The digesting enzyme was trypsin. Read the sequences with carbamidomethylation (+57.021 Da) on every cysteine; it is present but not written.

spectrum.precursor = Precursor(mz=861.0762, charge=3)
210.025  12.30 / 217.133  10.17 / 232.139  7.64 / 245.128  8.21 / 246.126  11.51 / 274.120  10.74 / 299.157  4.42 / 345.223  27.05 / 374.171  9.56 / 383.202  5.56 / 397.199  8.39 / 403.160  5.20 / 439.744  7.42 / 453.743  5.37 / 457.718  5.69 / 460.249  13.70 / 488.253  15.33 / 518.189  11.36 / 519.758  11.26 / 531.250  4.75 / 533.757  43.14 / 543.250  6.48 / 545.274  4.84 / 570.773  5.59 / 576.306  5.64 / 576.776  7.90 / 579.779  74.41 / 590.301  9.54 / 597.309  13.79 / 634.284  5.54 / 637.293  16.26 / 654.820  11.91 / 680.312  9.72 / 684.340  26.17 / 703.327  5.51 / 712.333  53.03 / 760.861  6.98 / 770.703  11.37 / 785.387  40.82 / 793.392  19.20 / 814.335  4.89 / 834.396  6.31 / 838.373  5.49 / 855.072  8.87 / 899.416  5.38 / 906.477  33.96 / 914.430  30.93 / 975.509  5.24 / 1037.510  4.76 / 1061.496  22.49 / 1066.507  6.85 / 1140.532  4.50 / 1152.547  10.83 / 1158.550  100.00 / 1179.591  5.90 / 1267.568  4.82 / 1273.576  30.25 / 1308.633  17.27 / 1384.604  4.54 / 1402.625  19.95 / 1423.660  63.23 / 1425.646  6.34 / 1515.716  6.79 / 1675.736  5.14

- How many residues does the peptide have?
  Length: 22 residues.

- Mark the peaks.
  232.139 (y(2) +GR), 345.223 (y(3) +L), 460.249 (y(4) +D), 597.309 (y(5) +H), 299.157 (y(5)++), 684.340 (y(6) +S), 785.387 (y(7) +T), 914.430 (y(8) +E), 457.718 (y(8)++), 1061.496 (y(9) +F), 531.250 (y(9)++), 1158.550 (y(10) +P), 579.779 (y(10)++), 1273.576 (y(11) +D), 637.293 (y(11)++), 1402.625 (y(12) +E), 1515.716 (y(13) +I), 1675.736 (y(14) +C), 838.373 (y(14)++), 770.703 (y(19)+++), 543.250 (b(5)), 680.312 (b(6) +H), 793.392 (b(7) +L), 397.199 (b(7)++), 906.477 (b(8) +I), 453.743 (b(8)++), 1066.507 (b(9) +C), 533.757 (b(9)++), 1179.591 (b(10) +I), 590.301 (b(10)++), 1308.633 (b(11) +E), 654.820 (b(11)++), 1423.660 (b(12) +D), 712.333 (b(12)++), 760.861 (b(13)++ +P), 834.396 (b(14)++ +F), 1140.532 (y(10)-H2O), 570.773 (y(10)-H2O++), 1384.604 (y(12)-H2O), 703.327 (b(12)-H2O++), 855.072 (p-H2O+++), 217.133 (internal PF-CO), 245.128 (internal PF), 246.126 (internal IC-CO), 274.120 (internal IC), 374.171 (internal PFE), 518.189 (internal CIED)

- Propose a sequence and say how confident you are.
  VGN[Deamidated]DRHLICIEDPFETSHDLGR, 0.90